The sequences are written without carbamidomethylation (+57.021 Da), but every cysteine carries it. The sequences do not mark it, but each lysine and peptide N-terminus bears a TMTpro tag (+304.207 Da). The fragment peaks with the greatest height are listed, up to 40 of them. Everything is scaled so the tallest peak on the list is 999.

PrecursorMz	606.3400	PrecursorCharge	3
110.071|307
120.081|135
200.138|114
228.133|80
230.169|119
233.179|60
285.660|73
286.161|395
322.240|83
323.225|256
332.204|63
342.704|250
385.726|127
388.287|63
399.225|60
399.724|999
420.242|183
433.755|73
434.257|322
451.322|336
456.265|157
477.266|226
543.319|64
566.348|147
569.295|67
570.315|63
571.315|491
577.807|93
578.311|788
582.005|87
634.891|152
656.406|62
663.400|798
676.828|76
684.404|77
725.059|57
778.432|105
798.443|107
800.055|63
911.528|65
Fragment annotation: 399.72 -> b4²⁺, 663.40 -> y3, 571.32 -> b2, 286.16 -> b2²⁺, 451.32 -> y1, 434.26 -> b1, 110.07 -> immonium H, 342.70 -> b3²⁺, 456.27 -> b5²⁺, 566.35 -> y2, 200.14 -> internal LN-CO, 798.44 -> b4, 778.43 -> y4, 577.81 -> b7²⁺, 228.13 -> internal LN, 684.40 -> b3, 569.30 -> b7-NH3²⁺, 911.53 -> b5, 543.32 -> a2, 332.20 -> y3²⁺, 656.41 -> a3
Call: EHLNIQDPDK - 0.99
Chemical formula: C67[13C]14H131N17[15N]4O25
Calculated monoisotopic mass: 1815.9976 Da
Explained intensity: 65%
Source protein: Spermatogenesis-defective protein 39 homolog (VIPAS39, Q9H9C1)
Protein positions: 260-269
Protein's organism: Homo sapiens
Observed mass: 1815.998 Da
Residues the ladder does not order: none

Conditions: Derived from Homo sapiens. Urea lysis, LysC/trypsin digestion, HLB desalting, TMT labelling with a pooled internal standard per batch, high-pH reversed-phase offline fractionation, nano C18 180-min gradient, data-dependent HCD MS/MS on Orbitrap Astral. The sample: run type: fraction series; material: spinal cord tissue; extract: high-pH reversed-phase peptide fraction; fraction: 60. Peptides were produced with trypsin as the protease. The peptide ions were fragmented by HCD; the mass spectrometer was Orbitrap Astral.